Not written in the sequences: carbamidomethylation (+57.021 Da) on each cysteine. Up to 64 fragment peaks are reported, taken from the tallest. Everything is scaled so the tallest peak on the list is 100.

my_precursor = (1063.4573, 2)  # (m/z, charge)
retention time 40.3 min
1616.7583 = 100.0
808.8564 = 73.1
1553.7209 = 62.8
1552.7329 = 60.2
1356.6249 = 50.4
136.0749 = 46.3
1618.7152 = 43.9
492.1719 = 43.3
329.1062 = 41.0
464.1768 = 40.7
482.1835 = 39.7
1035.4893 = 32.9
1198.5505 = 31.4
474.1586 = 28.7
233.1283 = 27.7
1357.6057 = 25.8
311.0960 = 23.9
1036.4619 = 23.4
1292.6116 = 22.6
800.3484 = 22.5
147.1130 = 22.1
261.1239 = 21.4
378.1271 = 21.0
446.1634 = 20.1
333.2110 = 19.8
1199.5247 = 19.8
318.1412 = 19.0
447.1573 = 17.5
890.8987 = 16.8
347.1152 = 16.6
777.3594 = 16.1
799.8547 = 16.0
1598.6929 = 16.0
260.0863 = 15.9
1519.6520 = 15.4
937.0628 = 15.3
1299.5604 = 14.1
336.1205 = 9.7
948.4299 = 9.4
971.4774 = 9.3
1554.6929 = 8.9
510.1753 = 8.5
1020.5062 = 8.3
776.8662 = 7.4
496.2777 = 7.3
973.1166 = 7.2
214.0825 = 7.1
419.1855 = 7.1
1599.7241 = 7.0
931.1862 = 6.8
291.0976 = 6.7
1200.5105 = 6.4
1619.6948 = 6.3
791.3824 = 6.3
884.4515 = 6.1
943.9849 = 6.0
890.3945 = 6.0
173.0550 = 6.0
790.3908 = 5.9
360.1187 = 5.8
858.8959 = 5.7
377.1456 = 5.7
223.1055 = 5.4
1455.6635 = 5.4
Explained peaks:
  147.1130 y1
  333.2110 y3
  496.2777 y4
  790.3908 y6
  1035.4893 y9
  1198.5505 y10
  1356.6249 y12
  1519.6520 y13
  1616.7583 y14
  808.8564 y14²⁺
  890.3945 y15²⁺
  173.0550 b2
  260.0863 b3
  347.1152 b4
  510.1753 b5
  884.4515 y8-CH4SO
  971.4774 y9-CH4SO
  1292.6116 y12-CH4SO
  1455.6635 y13-CH4SO
  1552.7329 y14-CH4SO
  1598.6929 y14-H2O
  1599.7241 y14-NH3
  776.8662 y14-CH4SO²⁺
  799.8547 y14-H2O²⁺
  800.3484 y14-NH3²⁺
  329.1062 b4-H2O
  492.1719 b5-H2O
  482.1835 a5
  233.1283 internal YP-CO
  261.1239 internal YP
  318.1412 internal PYG
  136.0749 imm(Y)
Possible identities: {"N[Deamidated]GSSYPYGTYSGTM[Oxidation]FYSVK": "confident"}
Formula: C96H132N20O33S | Calculated mass: 2124.8986 Da | Precursor error: +0.7 ppm | Intensity explained: 62% | Bond coverage: 12 of 18 | Source protein: Extracellular metalloprotease (mpr, P39790) | Residues: 166-184 | Organism: Bacillus subtilis | Observed mass: 2124.900 Da

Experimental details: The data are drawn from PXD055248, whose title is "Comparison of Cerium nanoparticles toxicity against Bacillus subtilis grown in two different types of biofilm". Source organism: Bacillus subtilis. enzyme=trypsin. The mass spectrometer was Q Exactive.